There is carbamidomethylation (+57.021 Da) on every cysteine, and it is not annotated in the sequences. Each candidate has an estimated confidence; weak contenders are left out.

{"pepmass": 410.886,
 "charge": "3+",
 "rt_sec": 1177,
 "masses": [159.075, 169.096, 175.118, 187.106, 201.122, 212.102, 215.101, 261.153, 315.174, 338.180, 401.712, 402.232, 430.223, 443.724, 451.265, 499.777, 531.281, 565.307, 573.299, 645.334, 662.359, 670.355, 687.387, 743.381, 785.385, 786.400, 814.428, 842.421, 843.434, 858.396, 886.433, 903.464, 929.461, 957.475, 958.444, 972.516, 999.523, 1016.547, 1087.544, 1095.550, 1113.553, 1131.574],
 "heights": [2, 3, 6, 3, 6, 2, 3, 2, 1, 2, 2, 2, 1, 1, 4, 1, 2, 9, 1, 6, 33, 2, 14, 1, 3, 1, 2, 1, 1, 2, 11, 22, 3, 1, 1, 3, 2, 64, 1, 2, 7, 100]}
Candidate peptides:
1. VDITDREQVR | 99%
Mods: none
Chemical formula: C50H87N17O19
Protein: UDP-glucose 4-epimerase (Gale, Q9W0P5)
Protein positions: 66-75
Organism: Drosophila melanogaster
Observed mass: 1229.636 Da
Order not fixed by the main ion series: E7-V9
Marked peaks: 1131.574 [y9] | 1016.547 [y8] | 903.464 [y7] | 687.387 [y5] | 886.433 [y7-NH3] | 1113.553 [y9-H2O] | 175.118 [y1] | 187.106 [a2] | 785.385 [y6-NH3] | 215.101 [b2] | 999.523 [y8-NH3] | 401.712 [y6++] | 531.281 [y4] | 670.355 [y5-NH3] | 499.777 [y8-H2O++] | 443.724 [y7-NH3++]

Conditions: The biological source of the sample is Drosophila melanogaster. Recorded for this sample: strain: S2 cells; material: nuclear extract; extract: immunoprecipitation eluate. Protease for the digest: trypsin. Acquired on Orbitrap Fusion Lumos.